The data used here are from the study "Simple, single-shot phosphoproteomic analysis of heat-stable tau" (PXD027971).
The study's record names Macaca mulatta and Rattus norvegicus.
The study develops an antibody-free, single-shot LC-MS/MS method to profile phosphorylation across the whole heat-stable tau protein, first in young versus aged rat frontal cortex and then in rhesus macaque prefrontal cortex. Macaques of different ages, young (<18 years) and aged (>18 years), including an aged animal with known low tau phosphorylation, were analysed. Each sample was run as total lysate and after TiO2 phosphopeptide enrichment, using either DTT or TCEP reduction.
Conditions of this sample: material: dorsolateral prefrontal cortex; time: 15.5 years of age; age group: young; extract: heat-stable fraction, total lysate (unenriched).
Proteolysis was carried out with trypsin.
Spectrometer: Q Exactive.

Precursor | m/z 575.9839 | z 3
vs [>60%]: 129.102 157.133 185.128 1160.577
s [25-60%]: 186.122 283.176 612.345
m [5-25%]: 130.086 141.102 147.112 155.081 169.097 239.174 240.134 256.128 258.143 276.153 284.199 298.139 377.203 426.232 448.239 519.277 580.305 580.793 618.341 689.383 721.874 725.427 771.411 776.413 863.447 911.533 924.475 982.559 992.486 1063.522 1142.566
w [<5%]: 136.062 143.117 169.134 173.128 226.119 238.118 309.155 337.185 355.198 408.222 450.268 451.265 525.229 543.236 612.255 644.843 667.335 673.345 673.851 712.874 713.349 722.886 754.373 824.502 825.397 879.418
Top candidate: ALVPGKPAESSAVAATEK, confident, 99%
Chemical formula: C75H128N20O26 | Monoisotopic mass: 1724.9309 Da | Matched intensity: 79% | Bond coverage: 16 of 17 | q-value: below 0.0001 | Protein match: NADH dehydrogenase [ubiquinone] 1 alpha subcomplex subunit 7 (EGK_10039, A0A8J8XV89) | Position in protein: 75-92 | Taxon: Macaca mulatta | Stretches of unproven order: A1-L2
Marked peaks: y1 147.112; y2 276.153; y3 377.203; y4 448.239; y5 519.277; y6 618.341; y7 689.383; y8 776.413; y9 863.447; y10 992.486; y11 1063.522; y12 1160.577; y12^2+ 580.793; y13^2+ 644.843; y14^2+ 673.345; y15^2+ 721.874; y16^2+ 771.411; b2 185.128; b3 284.199; y1-18 129.102; y1-17 130.086; y2-18 258.143; y12-18 1142.566; y15-18^2+ 712.874; a2 157.133; int. PA-28 141.102; int. PG 155.081; int. PA 169.097; int. GK 186.122; int. PGK 283.176; int. PAE 298.139; int. KPAE 426.232; int. PGKPA 451.265; int. PAESSA 543.236; int. PGKPAE 580.305; y14^2+ 13C 673.851